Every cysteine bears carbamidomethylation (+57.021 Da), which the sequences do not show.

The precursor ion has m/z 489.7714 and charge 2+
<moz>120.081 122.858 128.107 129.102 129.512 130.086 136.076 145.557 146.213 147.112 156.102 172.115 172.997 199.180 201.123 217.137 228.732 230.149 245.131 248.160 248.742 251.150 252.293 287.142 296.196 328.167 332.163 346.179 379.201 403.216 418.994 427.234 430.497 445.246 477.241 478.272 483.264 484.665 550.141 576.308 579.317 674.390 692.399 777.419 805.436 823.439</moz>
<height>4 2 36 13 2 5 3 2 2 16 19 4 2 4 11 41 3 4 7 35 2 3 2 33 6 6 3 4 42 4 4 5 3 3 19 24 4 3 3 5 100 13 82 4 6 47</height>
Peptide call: [Acetyl]-LMLTVMTK
Conf.: 99%
Calculated monoisotopic mass: 977.5290 Da
Species: Homo sapiens
Order taken from the database: none
Annotated peaks:
- y1, 147.112
- y2, 248.160
- y3, 379.201
- y4, 478.272
- y5, 579.317
- y6, 692.399
- y7, 823.439
- b1, 156.102
- b2, 287.142
- y1-H2O, 129.102
- y1-NH3, 130.086
- y2-H2O, 230.149
- y6-H2O, 674.390
- y7-H2O, 805.436
- y7-H2O^2, 403.216
- b4-H2O, 483.264
- a1, 128.107
- internal-TV, 201.123
- internal-ML-CO, 217.137
- internal-ML, 245.131
- internal-MLT-H2O, 328.167
- internal-TVM, 332.163
- internal-MLT, 346.179
- internal-MLTV, 445.246

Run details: The sample was taken from Homo sapiens. Protein digestion was performed with trypsin. Precursors were fragmented using HCD.